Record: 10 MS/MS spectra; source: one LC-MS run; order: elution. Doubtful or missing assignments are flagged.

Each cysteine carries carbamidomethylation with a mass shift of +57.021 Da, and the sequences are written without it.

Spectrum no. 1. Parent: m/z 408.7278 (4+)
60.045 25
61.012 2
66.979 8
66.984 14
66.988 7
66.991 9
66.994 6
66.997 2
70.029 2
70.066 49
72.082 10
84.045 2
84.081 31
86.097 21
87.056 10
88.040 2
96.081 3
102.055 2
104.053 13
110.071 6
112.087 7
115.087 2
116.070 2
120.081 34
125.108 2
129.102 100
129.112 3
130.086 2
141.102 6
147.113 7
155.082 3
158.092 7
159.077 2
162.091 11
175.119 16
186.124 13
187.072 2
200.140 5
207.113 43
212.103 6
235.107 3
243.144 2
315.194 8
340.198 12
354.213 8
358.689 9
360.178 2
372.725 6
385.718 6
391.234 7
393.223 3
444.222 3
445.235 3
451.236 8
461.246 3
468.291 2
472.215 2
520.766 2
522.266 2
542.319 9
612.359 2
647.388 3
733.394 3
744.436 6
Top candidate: SFDAKPGGKPAGKPFK
Posterior probability: 0.90
Also possible: -
Peaks accounted for: {"a1": 60.045, "Imm-P": 70.066, "Imm-K-NH3": 84.081, "Imm-D": 88.040, "Imm-F": 120.081, "y1-H2O": 129.102, "y1-NH3": 130.086, "y1": 147.113, "a2": 207.113, "internal PGG": 212.103, "b2": 235.107, "internal GGK": 243.144, "internal KPGG": 340.198, "internal AKPG": 354.213, "y7^2+": 372.725, "y3": 391.234, "y11^2+": 542.319, "y6": 647.388, "y7": 744.436}

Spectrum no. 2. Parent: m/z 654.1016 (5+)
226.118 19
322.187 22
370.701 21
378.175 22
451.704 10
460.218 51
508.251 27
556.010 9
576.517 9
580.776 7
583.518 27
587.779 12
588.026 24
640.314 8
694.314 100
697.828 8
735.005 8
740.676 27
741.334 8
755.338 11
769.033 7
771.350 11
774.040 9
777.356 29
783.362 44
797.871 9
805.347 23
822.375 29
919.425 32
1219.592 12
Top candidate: DDRPRDDRPRDDRPAAEGEQPQGEGEFR
Posterior probability: 0.90
Also possible: -
Peaks accounted for: {"y3^2+": 226.118, "y2": 322.187, "b6^2+": 378.175, "y8-NH3^2+": 451.704, "y8^2+": 460.218, "y4": 508.251, "b5": 640.314, "y6": 694.314, "b11^2+": 697.828, "b19^3+": 740.676, "b6": 755.338, "b20^3+": 783.362, "y7-NH3": 805.347, "y7": 822.375, "y8": 919.425}

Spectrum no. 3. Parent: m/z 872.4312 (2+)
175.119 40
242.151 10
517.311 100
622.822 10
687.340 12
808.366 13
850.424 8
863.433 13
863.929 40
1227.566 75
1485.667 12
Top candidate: IQEETNRPGSDGTALR
Posterior probability: 0.90
Also possible: -
Peaks accounted for: {"y1": 175.119, "b2": 242.151, "y5": 517.311, "y12^2+": 622.822, "y13^2+": 687.340, "prec-H2O^2+": 863.433, "prec-NH3^2+": 863.929, "b11": 1227.566}

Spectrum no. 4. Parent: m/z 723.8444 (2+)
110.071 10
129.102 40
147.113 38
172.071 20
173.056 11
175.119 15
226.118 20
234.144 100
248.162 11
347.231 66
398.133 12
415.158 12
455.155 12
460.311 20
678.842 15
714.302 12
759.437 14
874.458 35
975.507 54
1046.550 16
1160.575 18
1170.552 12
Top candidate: GDNGGATDNNAIISK
Posterior probability: 0.99
Also possible: -
Peaks accounted for: {"y1-H2O": 129.102, "y1": 147.113, "internal NG": 172.071, "b2": 173.056, "y2": 234.144, "y3": 347.231, "internal DNNA": 415.158, "b6-NH3": 455.155, "y4": 460.311, "y7": 759.437, "y8": 874.458, "y9": 975.507, "y10": 1046.550, "y12": 1160.575}

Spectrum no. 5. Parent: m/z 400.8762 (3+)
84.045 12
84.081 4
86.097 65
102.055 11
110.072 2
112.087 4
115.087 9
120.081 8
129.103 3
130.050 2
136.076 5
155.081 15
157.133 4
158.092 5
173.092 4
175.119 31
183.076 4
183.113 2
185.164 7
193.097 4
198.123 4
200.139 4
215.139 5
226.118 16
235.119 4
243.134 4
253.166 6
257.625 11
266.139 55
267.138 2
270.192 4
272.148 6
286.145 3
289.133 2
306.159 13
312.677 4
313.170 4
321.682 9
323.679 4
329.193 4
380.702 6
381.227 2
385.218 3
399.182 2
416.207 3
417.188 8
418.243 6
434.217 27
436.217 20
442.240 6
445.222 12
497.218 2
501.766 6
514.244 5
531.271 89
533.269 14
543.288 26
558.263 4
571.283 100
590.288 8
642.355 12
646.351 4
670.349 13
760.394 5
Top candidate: LRDGEVPQMR
Posterior probability: 0.99
Also possible: -
Peaks accounted for: {"Imm-E-H2O": 84.045, "Imm-L/I": 86.097, "Imm-E": 102.055, "Imm-R-NH3": 112.087, "y1-NH3": 158.092, "y1": 175.119, "internal PQ-CO": 198.123, "internal PQ": 226.118, "b2-NH3": 253.166, "y4-NH3^2+": 257.625, "y4^2+": 266.139, "b2": 270.192, "b5^2+": 286.145, "y2-NH3": 289.133, "y2": 306.159, "b3": 385.218, "y3-H2O": 416.207, "y3-NH3": 417.188, "y3": 434.217, "b4": 442.240, "y4-NH3": 514.244, "y4": 531.271, "a5": 543.288, "b5": 571.283, "a6": 642.355, "b6": 670.349}
Looks chimeric with: EALENLDKDR (3+), giving y3 418.243, y4 533.269, y5 646.351, y6 760.394

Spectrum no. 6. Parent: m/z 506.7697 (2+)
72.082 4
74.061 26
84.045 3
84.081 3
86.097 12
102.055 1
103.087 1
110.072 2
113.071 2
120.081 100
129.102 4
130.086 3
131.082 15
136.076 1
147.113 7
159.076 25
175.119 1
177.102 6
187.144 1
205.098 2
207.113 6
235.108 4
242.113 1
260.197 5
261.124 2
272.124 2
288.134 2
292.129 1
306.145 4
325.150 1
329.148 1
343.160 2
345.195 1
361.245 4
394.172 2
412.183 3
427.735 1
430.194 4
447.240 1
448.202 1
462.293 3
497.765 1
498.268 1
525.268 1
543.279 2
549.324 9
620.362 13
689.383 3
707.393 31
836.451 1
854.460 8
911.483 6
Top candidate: TGFSASTTIK
Posterior probability: 0.99
Also possible: -
Peaks accounted for: {"a1": 74.061, "Imm-K-NH3": 84.081, "Imm-L/I": 86.097, "Imm-F": 120.081, "y1-H2O": 129.102, "y1-NH3": 130.086, "a2": 131.082, "y1": 147.113, "b2": 159.076, "internal GF-CO": 177.102, "internal GF": 205.098, "internal FS-CO": 207.113, "internal FS": 235.108, "y2": 260.197, "b3-H2O": 288.134, "internal GFS": 292.129, "b3": 306.145, "y7-H2O^2+": 345.195, "y3": 361.245, "y8^2+": 427.735, "y9-H2O^2+": 447.240, "y4": 462.293, "prec-H2O^2+": 497.765, "prec-H2O^2+ isotope": 498.268, "y5": 549.324, "y6": 620.362, "y7-H2O": 689.383, "y7": 707.393, "y8-H2O": 836.451, "y8": 854.460, "y9": 911.483}

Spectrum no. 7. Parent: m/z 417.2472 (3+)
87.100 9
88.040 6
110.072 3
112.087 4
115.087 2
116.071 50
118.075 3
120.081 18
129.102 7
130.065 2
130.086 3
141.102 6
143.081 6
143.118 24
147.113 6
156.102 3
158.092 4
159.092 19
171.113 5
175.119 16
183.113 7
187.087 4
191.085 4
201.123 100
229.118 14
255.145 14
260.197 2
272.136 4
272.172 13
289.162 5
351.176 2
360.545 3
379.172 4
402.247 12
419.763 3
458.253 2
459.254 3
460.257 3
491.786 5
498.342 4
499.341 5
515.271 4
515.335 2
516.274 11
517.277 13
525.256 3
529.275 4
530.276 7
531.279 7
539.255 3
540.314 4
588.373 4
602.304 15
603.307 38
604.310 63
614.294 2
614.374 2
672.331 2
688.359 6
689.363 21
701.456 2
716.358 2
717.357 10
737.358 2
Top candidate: GLPSGHLTVQLK
Posterior probability: 0.90
Also possible: -
Peaks accounted for: {"Imm-H": 110.072, "y1-H2O": 129.102, "y1-NH3": 130.086, "a2": 143.118, "y1": 147.113, "b2": 171.113, "y2": 260.197, "y10^3+": 360.545, "y7^2+": 419.763, "y9^2+": 491.786, "y10^2+": 540.314, "y5": 588.373, "y6": 701.456}

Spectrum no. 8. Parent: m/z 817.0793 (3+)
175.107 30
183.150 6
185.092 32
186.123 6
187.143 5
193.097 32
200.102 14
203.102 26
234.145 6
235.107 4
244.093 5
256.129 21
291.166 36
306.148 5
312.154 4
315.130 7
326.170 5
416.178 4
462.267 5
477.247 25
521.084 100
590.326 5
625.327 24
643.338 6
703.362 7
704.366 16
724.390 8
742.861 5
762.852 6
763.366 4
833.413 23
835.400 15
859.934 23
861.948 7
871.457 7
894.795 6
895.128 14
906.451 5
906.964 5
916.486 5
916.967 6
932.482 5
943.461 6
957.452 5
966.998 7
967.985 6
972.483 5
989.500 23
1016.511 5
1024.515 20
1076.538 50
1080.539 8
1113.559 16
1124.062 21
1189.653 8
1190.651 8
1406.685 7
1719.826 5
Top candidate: TTAQDTIGAGKDTLSGVENLWGSK
Posterior probability: 0.99
Also possible: -
Peaks accounted for: {"a2": 175.107, "b2-H2O": 185.092, "internal GK": 186.123, "internal AQ": 200.102, "b2": 203.102, "y2": 234.145, "internal QD": 244.093, "b3-H2O": 256.129, "y3": 291.166, "internal AQD": 315.130, "internal TAQD": 416.178, "y4": 477.247, "y5": 590.326, "y13^2+": 703.362, "y6": 704.366, "y7": 833.413, "y17^2+": 859.934, "y18^2+": 916.486, "y8": 932.482, "y19^2+": 966.998, "y9-NH3": 972.483, "y9": 989.500, "y20^2+": 1024.515, "y10": 1076.538, "y22^2+": 1124.062}

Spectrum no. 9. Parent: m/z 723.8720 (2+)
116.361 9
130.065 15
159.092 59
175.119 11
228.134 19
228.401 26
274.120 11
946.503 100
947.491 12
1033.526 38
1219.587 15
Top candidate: GAVWSPFEDILGR
Posterior probability: 0.90
Also possible: -
Peaks accounted for: {"Imm-W": 159.092, "y1": 175.119, "b3": 228.134, "internal WS": 274.120, "y8": 946.503, "y9": 1033.526, "y10": 1219.587}

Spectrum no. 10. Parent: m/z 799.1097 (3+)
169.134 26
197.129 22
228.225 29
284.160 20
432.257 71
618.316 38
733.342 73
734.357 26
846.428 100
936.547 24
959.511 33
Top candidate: QLKEIDLLPVSEALLDADGISR
Posterior probability: 0.60
Also possible: -
Peaks accounted for: {"internal PV-CO": 169.134, "internal PV": 197.129, "internal PVS": 284.160, "y4": 432.257, "y6": 618.316, "y7": 733.342, "y8": 846.428, "b8-NH3": 936.547, "y9": 959.511}

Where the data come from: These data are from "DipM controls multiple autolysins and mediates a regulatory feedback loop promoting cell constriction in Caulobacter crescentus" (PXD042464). The sample under study is from Caulobacter vibrioides. Recorded for this sample: strain: NA1000 derivative; material: cells; extract: anti-FLAG co-immunoprecipitation after formaldehyde crosslinking. Digestion of the proteins employed trypsin. Which instrument and fragmentation? Q Exactive Plus and HCD.